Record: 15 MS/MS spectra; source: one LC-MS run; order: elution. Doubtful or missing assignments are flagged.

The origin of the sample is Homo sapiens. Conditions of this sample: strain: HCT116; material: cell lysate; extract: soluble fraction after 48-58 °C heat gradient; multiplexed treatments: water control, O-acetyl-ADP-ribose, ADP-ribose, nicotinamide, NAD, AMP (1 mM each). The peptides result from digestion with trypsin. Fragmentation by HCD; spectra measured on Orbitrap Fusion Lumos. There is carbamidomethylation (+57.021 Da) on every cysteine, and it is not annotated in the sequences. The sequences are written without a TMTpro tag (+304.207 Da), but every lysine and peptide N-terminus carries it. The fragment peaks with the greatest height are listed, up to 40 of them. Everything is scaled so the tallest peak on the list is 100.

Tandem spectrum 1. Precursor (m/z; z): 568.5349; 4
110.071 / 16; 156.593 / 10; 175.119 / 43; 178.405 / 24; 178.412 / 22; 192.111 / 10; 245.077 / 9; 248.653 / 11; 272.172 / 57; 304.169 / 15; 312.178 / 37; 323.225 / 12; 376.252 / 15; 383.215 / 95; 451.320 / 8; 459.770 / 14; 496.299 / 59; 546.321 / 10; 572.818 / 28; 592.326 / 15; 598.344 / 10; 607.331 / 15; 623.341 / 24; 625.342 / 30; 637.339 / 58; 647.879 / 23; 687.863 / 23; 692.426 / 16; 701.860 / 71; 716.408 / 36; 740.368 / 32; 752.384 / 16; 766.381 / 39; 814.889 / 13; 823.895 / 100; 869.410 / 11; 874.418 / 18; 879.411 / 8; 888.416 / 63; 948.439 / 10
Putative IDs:
- ATS(fo)LGRPEEEEDELAHR, probability 55%
- AT(fo)SLGRPEEEEDELAHR, probability 30%
- another sequence or form, probability 15%
Source protein: Oxygen-dependent coproporphyrinogen-III oxidase, mitochondrial (CPOX, P36551)
Fragment ions, taking the likeliest candidate:
ion	m/z
y1	175.12
y2	312.18
y2^2+	156.59
y3	383.22
y3^2+	192.11
y4	496.30
y4^2+	248.65
y5	625.34
y6	740.37
y7	869.41
y16^2+	948.44
b1	376.25
b3	592.33
b6^2+	459.77
b8^2+	572.82
b9^2+	637.34
b10^2+	701.86
b11^2+	766.38
b12^2+	823.90
b13^2+	888.42
y5-H2O	607.33
y5-H2O^2+	304.17
b12-H2O^2+	814.89
b13-H2O^2+	879.41
internal ED	245.08
imm. H	110.07

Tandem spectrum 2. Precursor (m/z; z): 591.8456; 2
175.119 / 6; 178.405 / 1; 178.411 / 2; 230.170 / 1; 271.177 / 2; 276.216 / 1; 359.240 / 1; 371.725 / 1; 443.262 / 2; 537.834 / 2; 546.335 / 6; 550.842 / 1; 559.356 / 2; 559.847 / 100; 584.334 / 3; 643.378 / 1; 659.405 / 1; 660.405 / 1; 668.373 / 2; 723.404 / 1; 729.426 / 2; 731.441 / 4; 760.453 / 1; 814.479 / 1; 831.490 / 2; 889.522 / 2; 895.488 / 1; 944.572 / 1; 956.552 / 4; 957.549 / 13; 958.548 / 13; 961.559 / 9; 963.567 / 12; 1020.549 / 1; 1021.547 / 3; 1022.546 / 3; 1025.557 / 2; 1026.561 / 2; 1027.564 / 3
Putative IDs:
- M(ox)ATVTALR, probability 90%
Mods: oxidation on M1
Calculated mass: 1181.6763 Da
Bonds covered: 7 of 7
Fragment ions:
ion	m/z
y1	175.12
y3	359.24
y5	559.36
y6	660.41
y7	731.44
b4	723.40
b6	895.49
y2-NH3	271.18
y4-NH3	443.26
y6-NH3	643.38
b4-CH4SO	659.41
b5-CH4SO	760.45
b6-CH4SO	831.49
b7-CH4SO	944.57
p-CH4SO^2+	559.85

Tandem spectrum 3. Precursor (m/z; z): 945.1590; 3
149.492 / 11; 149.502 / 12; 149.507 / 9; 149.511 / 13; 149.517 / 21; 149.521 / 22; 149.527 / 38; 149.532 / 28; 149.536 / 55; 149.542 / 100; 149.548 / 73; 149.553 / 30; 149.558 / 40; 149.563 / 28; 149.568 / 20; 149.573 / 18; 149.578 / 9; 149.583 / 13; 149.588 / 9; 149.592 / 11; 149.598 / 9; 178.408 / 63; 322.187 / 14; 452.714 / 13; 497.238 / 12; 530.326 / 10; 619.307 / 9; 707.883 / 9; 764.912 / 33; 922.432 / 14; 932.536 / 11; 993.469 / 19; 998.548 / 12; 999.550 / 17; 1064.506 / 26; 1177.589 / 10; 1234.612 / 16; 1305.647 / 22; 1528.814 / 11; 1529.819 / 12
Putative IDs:
- EEETEAAIGAPPTATEGPETKP, probability 90%
Mods: only the fixed ones
Calculated mass: 2832.4526 Da
Bonds covered: 7 of 21
Source protein: Transcription intermediary factor 1-beta (TRIM28, Q13263)
Fragment ions:
ion	m/z
y6	932.54
y12	1528.81
y12^2+	764.91
b5	922.43
b6	993.47
b7	1064.51
b8	1177.59
b9	1234.61
b10	1305.65
y12 isotope	1529.82

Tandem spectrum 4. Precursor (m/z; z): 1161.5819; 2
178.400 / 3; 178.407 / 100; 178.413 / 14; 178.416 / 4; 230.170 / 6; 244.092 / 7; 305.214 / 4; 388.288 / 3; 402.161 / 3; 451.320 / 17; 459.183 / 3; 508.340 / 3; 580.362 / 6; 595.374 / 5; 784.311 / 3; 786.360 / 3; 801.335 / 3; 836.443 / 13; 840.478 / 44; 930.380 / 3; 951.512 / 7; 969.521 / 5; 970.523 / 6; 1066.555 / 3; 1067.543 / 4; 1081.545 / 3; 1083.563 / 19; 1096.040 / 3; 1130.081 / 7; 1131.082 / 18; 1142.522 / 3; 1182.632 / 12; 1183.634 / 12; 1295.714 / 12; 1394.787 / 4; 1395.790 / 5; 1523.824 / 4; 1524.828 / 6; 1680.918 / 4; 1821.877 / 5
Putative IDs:
- TTTDDELEEM(ox)LESGK, probability 45%
- another sequence or form, probability 55%
Fragment ions:
ion	m/z
y1	451.32
y2	508.34
y3	595.37
a3	580.36
tag ion	305.21

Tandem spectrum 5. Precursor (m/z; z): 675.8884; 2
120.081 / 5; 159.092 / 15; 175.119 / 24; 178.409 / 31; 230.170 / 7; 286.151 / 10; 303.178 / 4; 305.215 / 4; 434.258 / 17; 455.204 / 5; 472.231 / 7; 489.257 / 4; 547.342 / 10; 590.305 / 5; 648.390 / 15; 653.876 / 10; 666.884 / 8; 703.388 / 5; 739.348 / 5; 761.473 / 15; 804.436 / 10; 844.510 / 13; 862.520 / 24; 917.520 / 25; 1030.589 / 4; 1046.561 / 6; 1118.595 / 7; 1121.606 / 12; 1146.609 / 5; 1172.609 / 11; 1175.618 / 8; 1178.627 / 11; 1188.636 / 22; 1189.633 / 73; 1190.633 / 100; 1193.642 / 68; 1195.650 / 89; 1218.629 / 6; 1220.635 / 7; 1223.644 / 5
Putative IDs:
- EITLTWQR, probability 99%
Mods: only the fixed ones
Calculated mass: 1349.7628 Da
Bonds covered: 7 of 7
Fragment ions:
ion	m/z
y1	175.12
y2	303.18
y3	489.26
y4	590.31
y5	703.39
y6	804.44
y7	917.52
b1	434.26
b2	547.34
b3	648.39
b4	761.47
b5	862.52
y2-NH3	286.15
y3-NH3	472.23
b5-H2O	844.51
b6-H2O	1030.59
p-H2O^2+	666.88
imm. W	159.09
tag ion	305.22

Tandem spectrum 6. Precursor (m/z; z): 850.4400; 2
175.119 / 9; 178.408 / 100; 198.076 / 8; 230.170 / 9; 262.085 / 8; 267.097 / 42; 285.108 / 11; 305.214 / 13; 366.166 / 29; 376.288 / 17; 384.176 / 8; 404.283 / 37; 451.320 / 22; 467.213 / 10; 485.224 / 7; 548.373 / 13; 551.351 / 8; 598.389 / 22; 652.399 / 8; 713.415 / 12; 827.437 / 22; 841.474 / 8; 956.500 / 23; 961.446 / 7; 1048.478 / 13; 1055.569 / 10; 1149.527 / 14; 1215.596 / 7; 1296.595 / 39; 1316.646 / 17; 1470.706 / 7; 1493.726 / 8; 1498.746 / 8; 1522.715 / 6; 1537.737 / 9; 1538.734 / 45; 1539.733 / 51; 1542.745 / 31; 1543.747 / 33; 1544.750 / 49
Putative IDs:
- VFTSWTGGGAAAS(fo)R, probability 20%
- VFTSWT(fo)GGGAAASR, probability 15%
- another sequence or form, probability 65%
Fragment ions, taking the likeliest candidate:
ion	m/z
y1	175.12
y10	961.45
y11	1048.48
y12	1149.53
y13	1296.60
b1	404.28
b2	551.35
b3	652.40
a1	376.29
tag ion	305.21

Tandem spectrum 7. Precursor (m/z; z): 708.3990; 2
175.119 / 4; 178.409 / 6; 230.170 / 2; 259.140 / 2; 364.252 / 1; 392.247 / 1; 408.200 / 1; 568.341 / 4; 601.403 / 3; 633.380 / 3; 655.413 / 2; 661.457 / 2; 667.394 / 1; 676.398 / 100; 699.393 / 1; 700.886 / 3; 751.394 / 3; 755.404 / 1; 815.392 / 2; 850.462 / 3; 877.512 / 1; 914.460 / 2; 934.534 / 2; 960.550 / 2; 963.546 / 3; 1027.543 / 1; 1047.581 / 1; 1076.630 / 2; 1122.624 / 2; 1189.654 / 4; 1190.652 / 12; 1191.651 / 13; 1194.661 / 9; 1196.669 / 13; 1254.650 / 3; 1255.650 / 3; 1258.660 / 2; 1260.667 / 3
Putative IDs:
- SM(ox)FEVILTR, probability 90%
Mods: oxidation on M2
Calculated mass: 1414.7815 Da
Bonds covered: 6 of 8
Fragment ions:
ion	m/z
y1	175.12
y5	601.40
y7	877.51
b1	392.25
b4	815.39
b5	914.46
b6	1027.54
y2-NH3	259.14
y8-CH4SO	960.55
b4-CH4SO	751.39
b5-CH4SO	850.46
b6-CH4SO	963.55
b7-CH4SO	1076.63
b7-H2O	1122.62
a1	364.25
p-CH4SO^2+	676.40
p-H2O^2+	699.39

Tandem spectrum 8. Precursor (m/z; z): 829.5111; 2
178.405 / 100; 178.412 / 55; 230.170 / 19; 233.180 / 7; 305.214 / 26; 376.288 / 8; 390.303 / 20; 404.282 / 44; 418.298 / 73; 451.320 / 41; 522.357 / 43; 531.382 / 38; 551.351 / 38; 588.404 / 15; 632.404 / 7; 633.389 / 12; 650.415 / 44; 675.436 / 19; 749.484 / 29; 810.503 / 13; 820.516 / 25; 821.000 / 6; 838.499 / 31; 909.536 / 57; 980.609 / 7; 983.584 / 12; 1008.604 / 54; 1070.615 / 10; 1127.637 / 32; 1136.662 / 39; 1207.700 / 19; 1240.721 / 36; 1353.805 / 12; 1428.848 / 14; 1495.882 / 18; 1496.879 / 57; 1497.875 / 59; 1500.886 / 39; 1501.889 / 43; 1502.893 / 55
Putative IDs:
- LLGSYAVQAK, probability 99%
Mods: only the fixed ones
Calculated mass: 1657.0060 Da
Bonds covered: 9 of 9
Source protein: Ezrin (EZR, P15311)
Fragment ions:
ion	m/z
y1	451.32
y2	522.36
y3	650.42
y4	749.48
y5	820.52
y6	983.58
y7	1070.62
y8	1127.64
y9	1240.72
b1	418.30
b2	531.38
b3	588.40
b4	675.44
b5	838.50
b6	909.54
b7	1008.60
b8	1136.66
b9	1207.70
y3-H2O	632.40
y3-NH3	633.39
a1	390.30
a5	810.50
a7	980.61
p-NH3^2+	821.00
tag ion	305.21

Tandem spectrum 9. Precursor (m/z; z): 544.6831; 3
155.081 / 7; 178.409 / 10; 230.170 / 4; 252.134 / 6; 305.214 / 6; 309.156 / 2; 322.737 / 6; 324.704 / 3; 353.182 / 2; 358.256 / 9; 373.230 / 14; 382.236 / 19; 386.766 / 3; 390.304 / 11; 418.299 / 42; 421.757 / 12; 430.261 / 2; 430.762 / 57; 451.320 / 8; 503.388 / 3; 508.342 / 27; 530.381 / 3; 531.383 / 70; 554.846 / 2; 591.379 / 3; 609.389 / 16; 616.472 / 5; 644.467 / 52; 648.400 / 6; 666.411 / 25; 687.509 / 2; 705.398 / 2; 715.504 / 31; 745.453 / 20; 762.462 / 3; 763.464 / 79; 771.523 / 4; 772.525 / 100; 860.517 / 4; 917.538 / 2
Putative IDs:
- IIIAGPPGTGK, probability 99%
Mods: only the fixed ones
Calculated mass: 1631.0267 Da
Bonds covered: 10 of 10
Source protein: Replication factor C subunit 2 (RFC2, P35250)
Fragment ions:
ion	m/z
y1	451.32
y2	508.34
y3	609.39
y4	666.41
y5	763.46
y5^2+	382.24
y6	860.52
y6^2+	430.76
y7	917.54
b1	418.30
b2	531.38
b3	644.47
b4	715.50
b5	772.53
y3-H2O	591.38
y4-H2O	648.40
y4-H2O^2+	324.70
y5-H2O	745.45
y5-H2O^2+	373.23
y6-H2O^2+	421.76
a1	390.30
a2	503.39
a3	616.47
a4	687.51
internal GP	155.08
internal GPP	252.13
internal GPPG	309.16
internal PPGT	353.18
tag ion	305.21

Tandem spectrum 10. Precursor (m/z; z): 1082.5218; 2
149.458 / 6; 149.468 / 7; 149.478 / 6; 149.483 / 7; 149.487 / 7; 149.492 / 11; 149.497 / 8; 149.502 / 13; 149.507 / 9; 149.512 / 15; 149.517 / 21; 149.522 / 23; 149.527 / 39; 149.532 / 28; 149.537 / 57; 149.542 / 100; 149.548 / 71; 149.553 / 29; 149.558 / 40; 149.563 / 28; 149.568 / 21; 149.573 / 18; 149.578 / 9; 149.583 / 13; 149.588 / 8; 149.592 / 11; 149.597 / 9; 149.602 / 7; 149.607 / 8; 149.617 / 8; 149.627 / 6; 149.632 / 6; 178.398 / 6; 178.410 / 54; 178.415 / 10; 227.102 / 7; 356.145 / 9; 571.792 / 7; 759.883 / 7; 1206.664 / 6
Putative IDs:
- LHDVNSDGFLDEQELE, probability 60%
- another sequence or form, probability 40%
Fragment ions:
ion	m/z
b8^2+	571.79

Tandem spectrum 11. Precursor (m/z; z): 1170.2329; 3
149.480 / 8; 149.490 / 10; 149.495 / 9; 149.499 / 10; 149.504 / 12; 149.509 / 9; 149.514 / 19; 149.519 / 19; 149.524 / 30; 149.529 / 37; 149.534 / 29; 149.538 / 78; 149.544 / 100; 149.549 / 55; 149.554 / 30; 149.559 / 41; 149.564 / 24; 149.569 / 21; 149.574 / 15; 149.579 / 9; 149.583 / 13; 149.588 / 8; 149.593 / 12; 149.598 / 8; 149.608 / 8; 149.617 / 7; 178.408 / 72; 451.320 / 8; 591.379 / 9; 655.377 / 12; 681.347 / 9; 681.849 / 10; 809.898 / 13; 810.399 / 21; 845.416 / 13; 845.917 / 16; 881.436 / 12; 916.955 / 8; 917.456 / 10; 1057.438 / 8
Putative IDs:
- LREEEVDADAADAAAAEEEDGEFLGM(ox)K picked at isotope +3, probability 60%
- another sequence or form, probability 40%
Fragment ions:
ion	m/z
y1	451.32
y3	655.38
b9^2+	681.35
b12^2+	809.90
b13^2+	845.42
y3-CH4SO	591.38
b9^2+ isotope	681.85
b12^2+ isotope	810.40
b13^2+ isotope	845.92

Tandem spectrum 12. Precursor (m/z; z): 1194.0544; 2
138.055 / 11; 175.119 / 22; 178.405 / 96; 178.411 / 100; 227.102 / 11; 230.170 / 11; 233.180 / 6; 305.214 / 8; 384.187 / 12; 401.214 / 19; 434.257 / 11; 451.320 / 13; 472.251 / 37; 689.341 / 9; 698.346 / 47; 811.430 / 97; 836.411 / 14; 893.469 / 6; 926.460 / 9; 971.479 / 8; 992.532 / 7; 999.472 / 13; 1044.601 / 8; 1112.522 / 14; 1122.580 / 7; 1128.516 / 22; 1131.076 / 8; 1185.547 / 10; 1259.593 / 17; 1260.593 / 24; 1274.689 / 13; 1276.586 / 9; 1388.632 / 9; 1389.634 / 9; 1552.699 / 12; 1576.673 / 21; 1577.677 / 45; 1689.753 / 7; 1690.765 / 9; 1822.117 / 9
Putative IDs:
- EDGT(-h2o)FYEFGEDIPEAPER, probability 45%
- ED(-h2o)GTFYEFGEDIPEAPER, probability 40%
- another sequence or form, probability 15%
Source protein: Asparagine--tRNA ligase, cytoplasmic (NARS1, O43776)
Fragment ions, taking the likeliest candidate:
ion	m/z
y1	175.12
y3	401.21
y4	472.25
y6	698.35
y7	811.43
y8	926.46
y10	1112.52
y11	1259.59
y12	1388.63
b1	434.26
b4	689.34
b5	836.41
b6	999.47
b7	1128.52
b11	1576.67
b12	1689.75
y3-NH3	384.19
a6	971.48
p-NH3^2+	1185.55
internal PE	227.10
tag ion	305.21
y11 isotope	1260.59
y12 isotope	1389.63
b12 isotope	1690.77

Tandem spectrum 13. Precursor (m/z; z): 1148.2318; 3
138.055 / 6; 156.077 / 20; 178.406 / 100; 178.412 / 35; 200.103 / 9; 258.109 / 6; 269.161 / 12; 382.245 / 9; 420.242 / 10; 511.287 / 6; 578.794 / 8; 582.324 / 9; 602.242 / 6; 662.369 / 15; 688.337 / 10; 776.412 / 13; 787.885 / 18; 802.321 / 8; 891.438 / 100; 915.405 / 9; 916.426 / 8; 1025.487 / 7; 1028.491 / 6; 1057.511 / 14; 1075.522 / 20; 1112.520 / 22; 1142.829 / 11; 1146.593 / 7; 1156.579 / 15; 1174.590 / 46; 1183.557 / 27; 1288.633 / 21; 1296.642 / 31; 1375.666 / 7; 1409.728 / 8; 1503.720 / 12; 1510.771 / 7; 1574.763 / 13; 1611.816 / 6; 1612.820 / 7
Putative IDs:
- DLENDPSVNSQAQETTIIASNAEEAEILH, probability 99%
Mods: only the fixed ones
Calculated mass: 3441.6708 Da
Bonds covered: 22 of 28
Source protein: Torsin-1A-interacting protein 2 (TOR1AIP2, Q8NFQ8)
Fragment ions:
ion	m/z
y1	156.08
y2	269.16
y3	382.25
y4	511.29
y5	582.32
y9	1025.49
y10	1112.52
y11	1183.56
y12	1296.64
y13	1409.73
y14	1510.77
y15	1611.82
b1	420.24
b3	662.37
b4	776.41
b5	891.44
b7	1075.52
b8	1174.59
b9	1288.63
b10	1375.67
b11	1503.72
b12	1574.76
b7-H2O	1057.51
b8-H2O	1156.58
a8	1146.59
internal QA	200.10
internal QE	258.11
y15 isotope	1612.82

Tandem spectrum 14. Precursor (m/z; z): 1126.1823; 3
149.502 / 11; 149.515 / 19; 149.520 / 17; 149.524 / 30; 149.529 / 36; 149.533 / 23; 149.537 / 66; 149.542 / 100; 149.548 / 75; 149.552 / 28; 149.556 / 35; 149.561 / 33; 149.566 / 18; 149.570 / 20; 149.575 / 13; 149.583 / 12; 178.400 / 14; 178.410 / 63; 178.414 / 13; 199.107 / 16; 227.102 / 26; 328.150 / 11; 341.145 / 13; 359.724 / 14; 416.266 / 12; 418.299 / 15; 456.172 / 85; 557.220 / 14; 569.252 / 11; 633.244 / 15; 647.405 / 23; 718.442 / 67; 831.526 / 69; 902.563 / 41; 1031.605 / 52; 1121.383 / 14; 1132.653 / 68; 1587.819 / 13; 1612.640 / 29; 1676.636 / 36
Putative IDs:
- LTQAIAETPENDIPETEVEDDEGWM(ox)SH, probability 85%
- another sequence or form, probability 15%
Mods: oxidation on M25
Calculated mass: 3375.5261 Da
Bonds covered: 11 of 26
Source protein: Spliceosome-associated protein CWC27 homolog (CWC27, Q6UX04)
Fragment ions:
ion	m/z
y5	633.24
y9	1121.38
y14	1676.64
b1	418.30
b3	647.41
b4	718.44
b5	831.53
b6	902.56
b7	1031.61
b8	1132.65
b12	1587.82
y14-CH4SO	1612.64
internal ETP	328.15
internal PEN	341.15
internal PEND	456.17
internal PENDI	569.25

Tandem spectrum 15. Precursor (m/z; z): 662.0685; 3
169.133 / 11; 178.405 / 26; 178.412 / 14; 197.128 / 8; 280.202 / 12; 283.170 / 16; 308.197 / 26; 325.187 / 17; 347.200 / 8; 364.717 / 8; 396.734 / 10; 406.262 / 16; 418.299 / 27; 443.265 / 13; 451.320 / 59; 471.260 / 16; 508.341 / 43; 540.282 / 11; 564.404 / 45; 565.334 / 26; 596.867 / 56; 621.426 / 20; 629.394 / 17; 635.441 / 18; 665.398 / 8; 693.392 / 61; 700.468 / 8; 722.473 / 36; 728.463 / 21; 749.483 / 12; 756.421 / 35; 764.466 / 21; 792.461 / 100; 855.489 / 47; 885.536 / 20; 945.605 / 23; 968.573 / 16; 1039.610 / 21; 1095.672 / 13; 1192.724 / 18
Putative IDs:
- IM(ox)QVPPLYSALK, probability 90%
Mods: oxidation on M2
Calculated mass: 1983.1724 Da
Bonds covered: 10 of 11
Source protein: Pseudouridylate synthase TRUB1 (TRUB1, Q8WWH5)
Fragment ions:
ion	m/z
y1	451.32
y2	564.40
y3	635.44
y4	722.47
y5	885.54
y7	1095.67
y8	1192.72
y8^2+	596.87
b1	418.30
b2	565.33
b3	693.39
b4	792.46
b3-CH4SO	629.39
b4-CH4SO	728.46
a3	665.40
a4	764.47
internal VP-CO	169.13
internal VP	197.13
internal PPL	308.20
internal QVP	325.19
internal PPLY	471.26